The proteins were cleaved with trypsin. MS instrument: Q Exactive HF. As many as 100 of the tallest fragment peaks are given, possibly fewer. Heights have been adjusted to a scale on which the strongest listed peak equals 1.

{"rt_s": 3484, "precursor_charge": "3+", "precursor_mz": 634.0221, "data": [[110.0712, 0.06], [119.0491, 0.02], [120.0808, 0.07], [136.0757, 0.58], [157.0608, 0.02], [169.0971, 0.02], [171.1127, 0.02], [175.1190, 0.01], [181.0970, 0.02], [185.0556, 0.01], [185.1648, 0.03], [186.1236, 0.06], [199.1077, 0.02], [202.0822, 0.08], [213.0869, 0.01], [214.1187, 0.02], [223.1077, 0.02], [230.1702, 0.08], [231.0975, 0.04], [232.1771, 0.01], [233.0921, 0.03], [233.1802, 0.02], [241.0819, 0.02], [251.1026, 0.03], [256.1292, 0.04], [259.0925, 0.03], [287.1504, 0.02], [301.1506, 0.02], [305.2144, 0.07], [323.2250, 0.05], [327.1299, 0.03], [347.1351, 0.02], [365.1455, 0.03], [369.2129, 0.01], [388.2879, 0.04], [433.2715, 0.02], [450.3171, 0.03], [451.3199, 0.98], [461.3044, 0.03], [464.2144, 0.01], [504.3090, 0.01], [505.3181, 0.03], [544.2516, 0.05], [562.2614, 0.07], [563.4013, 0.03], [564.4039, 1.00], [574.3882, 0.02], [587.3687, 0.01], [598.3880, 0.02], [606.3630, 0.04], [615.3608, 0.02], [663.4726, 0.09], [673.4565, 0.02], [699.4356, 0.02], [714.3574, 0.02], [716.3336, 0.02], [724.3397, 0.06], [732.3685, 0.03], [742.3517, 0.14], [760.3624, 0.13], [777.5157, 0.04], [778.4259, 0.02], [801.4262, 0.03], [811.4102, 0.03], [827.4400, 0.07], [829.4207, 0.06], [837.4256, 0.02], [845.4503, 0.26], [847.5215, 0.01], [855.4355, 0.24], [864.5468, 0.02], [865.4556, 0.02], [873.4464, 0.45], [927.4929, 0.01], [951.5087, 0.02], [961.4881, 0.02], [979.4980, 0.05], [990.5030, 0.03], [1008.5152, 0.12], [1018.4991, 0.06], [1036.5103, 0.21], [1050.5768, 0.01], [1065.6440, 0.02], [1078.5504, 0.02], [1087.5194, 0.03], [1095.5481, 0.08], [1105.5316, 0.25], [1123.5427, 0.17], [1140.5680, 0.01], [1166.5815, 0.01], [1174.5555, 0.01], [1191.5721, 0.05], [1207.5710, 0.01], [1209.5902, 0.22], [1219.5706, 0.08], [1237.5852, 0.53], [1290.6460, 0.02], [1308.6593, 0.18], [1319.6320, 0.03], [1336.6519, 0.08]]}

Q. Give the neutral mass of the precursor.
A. It comes to 1899.044 Da, via (m/z − 1.00728) × 3.

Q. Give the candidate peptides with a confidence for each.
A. EEFRPTIYSNVIK[TMTpro] (prob. 0.99)

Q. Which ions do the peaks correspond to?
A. 120.0808 imm F, 136.0757 imm Y, 171.1127 int(PT-CO), 181.0970 int(PT-H2O), 186.1236 int(NV-CO), 199.1077 int(PT), 202.0822 int(SN), 214.1187 int(NV), 223.1077 int(YS-CO), 231.0975 a2, 233.0921 int(YS-H2O), 241.0819 b2-H2O, 251.1026 int(YS), 259.0925 b2, 301.1506 int(SNV), 305.2144 intact tag, 347.1351 int(YSN-H2O), 365.1455 int(YSN), 451.3199 y1, 464.2144 int(YSNV), 544.2516 b4-H2O, 562.2614 b4, 564.4039 y2, 663.4726 y3, 732.3685 a6, 742.3517 b6-H2O, 760.3624 b6, 777.5157 y4, 845.4503 a7, 847.5215 y5-NH3, 855.4355 b7-H2O, 864.5468 y5, 873.4464 b7, 1008.5152 a8, 1018.4991 b8-H2O, 1036.5103 b8, 1095.5481 a9, 1105.5316 b9-H2O, 1123.5427 b9, 1209.5902 a10, 1219.5706 b10-H2O, 1237.5852 b10, 1308.6593 a11, 1319.6320 b11-NH3, 1336.6519 b11

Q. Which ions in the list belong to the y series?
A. y1, y2, y3, y4 and y5.

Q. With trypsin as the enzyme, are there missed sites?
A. Zero.

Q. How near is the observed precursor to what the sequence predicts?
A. Referenced to the computed m/z of 634.0215, the error is +1.0 ppm.